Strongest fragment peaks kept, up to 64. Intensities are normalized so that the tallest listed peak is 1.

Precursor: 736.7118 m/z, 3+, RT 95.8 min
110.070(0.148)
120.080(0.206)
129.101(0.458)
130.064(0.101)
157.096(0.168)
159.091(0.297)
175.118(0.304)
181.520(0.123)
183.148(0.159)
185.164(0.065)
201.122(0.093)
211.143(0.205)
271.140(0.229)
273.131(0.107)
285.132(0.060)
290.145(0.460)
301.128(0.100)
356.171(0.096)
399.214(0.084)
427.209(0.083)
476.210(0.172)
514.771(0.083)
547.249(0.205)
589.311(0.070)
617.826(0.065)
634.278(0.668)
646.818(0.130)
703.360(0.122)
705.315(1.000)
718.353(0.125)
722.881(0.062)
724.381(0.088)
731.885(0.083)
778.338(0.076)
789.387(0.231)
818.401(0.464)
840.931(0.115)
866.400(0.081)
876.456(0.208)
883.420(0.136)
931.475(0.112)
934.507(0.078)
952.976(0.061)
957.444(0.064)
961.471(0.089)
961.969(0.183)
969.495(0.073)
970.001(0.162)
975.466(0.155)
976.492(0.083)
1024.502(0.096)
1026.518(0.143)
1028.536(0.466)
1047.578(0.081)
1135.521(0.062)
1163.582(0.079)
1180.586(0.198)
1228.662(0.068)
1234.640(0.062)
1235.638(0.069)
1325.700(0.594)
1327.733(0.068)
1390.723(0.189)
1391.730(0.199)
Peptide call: GVNWAAFHPSLPLIASAADDR (prob. 99%)
Mods: none | Chemical formula: C100H150N28O29 | Precursor mass error: +0.6 ppm | Intensity explained: 77% | Protein: Coatomer protein complex, subunit alpha, putative (TGME49_240650, A0A125YGM1) | Position in protein: 218-238 | Taxon: Toxoplasma gondii | Measured neutral mass: 2207.114 Da
Interpreted peaks: imm(H) (110.070), imm(F) (120.080), a_2+ (129.101), b_2+ (157.096), imm(W) (159.091), y_1+ (175.118), LP-CO internal (183.148), SL internal (201.122), LP internal (211.143), b_3+ (271.140), FH internal (285.132), y_2+ (290.145), NW internal (301.128), AFH internal (356.171), AAFH internal (427.209), y_4+ (476.210), y_10++ (514.771), y_5+ (547.249), y_6+ (634.278), y_7+ (705.315), y_14-H2O++ (722.881), y_14++ (731.885), y_8+ (818.401), y_16++ (840.931), b_8-NH3+ (866.400), y_17++ (876.456), b_8+ (883.420), y_9+ (931.475), y_18++ (969.495), y_18++ iso1 (970.001), y_19++ (1026.518), y_10+ (1028.536), b_11+ (1180.586), y_12+ (1228.662), y_13+ (1325.700), b_13+ (1390.723), b_13+ iso1 (1391.730)
Looks chimeric with: KVSESYRPDVMIFQEC[Carbamidomethyl]WAEEVWR, 4+, precursor 736.85. Ions: y_4+ (589.311), y_5+ (718.353), y_6+ (789.387), y_7+ (975.466)

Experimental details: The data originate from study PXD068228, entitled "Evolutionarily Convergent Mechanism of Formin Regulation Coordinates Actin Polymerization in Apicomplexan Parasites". Organism of origin: Toxoplasma gondii ME49. The sample: strain: ME49; extract: in-gel tryptic digest. Proteins were proteolysed with trypsin. Instrument used: Orbitrap Eclipse.